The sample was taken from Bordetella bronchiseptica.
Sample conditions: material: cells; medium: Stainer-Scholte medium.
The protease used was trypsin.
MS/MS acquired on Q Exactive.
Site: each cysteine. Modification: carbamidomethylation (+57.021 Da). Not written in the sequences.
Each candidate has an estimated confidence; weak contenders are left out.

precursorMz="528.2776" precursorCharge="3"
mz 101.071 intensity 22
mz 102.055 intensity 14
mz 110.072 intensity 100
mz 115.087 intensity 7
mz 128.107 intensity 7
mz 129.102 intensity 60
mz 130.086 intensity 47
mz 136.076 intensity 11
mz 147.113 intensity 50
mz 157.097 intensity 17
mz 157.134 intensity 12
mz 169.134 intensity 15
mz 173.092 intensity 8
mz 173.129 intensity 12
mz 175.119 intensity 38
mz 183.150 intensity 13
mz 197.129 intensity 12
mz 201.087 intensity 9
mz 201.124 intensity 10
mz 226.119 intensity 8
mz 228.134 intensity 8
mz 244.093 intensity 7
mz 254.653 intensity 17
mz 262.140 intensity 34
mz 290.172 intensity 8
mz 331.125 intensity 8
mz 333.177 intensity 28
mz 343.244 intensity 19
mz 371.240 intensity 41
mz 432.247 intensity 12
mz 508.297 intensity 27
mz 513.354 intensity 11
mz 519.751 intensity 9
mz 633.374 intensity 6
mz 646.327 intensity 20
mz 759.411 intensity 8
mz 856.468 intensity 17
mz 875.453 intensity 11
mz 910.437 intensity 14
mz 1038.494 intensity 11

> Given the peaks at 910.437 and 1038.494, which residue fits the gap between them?
Measured gap 128.057 versus residue mass 128.059: a match to glutamine (Q).

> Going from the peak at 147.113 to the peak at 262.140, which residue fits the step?
The spacing of 115.027 matches aspartate (D), whose residue mass is 115.027.

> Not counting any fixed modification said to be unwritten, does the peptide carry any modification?
No, none to report.

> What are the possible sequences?
1. RTLHAESDQLVADK (prob. 0.99)

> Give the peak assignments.
imm Q = 101.07, imm E = 102.06, imm H = 110.07, y1-18 = 129.10, y1-17 = 130.09, y1 = 147.11, AE-28 internal = 173.09, AE internal = 201.09, DQ internal = 244.09, b4^2 = 254.65, y2 = 262.14, b5^2 = 290.17, SDQ internal = 331.13, y3 = 333.18, a3 = 343.24, b3 = 371.24, y4 = 432.25, b4 = 508.30, b9^2 = 519.75, y8 = 875.45, b8 = 910.44, b9 = 1038.49